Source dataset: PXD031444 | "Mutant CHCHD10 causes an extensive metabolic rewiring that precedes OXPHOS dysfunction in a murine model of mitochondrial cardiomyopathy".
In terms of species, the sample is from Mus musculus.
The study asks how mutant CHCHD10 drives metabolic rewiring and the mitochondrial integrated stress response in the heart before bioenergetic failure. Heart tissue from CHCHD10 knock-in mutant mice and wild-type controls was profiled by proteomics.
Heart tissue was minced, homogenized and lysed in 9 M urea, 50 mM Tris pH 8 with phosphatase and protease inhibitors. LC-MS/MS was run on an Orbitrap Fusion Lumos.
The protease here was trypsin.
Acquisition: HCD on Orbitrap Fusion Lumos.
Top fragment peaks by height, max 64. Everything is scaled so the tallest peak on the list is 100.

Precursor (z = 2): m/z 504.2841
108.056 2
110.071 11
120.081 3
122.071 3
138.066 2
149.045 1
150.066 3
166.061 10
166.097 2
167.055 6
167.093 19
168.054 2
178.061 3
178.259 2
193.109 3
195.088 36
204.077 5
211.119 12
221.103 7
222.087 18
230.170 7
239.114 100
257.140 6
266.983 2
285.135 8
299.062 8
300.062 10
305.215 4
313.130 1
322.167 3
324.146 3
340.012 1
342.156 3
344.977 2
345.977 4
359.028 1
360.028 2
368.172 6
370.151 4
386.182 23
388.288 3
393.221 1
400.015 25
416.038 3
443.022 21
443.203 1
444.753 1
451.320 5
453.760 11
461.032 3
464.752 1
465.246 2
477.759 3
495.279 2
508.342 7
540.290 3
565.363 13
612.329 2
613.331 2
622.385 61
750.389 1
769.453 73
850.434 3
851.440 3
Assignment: THFGGGK(+304.21)
Reliability: very high, 99%
PTMs: a TMTpro tag on K7 | Formula: C39[13C]7H71N11[15N]2O12 | Monoisotopic mass: 1006.5521 Da | Precursor mass error: +1.6 ppm | Cleavages seen: 6 of 6 | Measured neutral mass: 1006.554 Da | Residues the ladder does not order: none
Fragment assignments:
imm(H): 110.07
imm(F): 120.08
a2: 211.12
b2-H2O: 221.10
b2: 239.11
int(HF-CO): 257.14
int(HF): 285.14
intact tag: 305.22
int(HFG): 342.16
b3-H2O: 368.17
b3: 386.18
b4: 443.20
y1: 451.32
y6^2: 453.76
parent-H2O^2: 495.28
y2: 508.34
y3: 565.36
y4: 622.39
y5: 769.45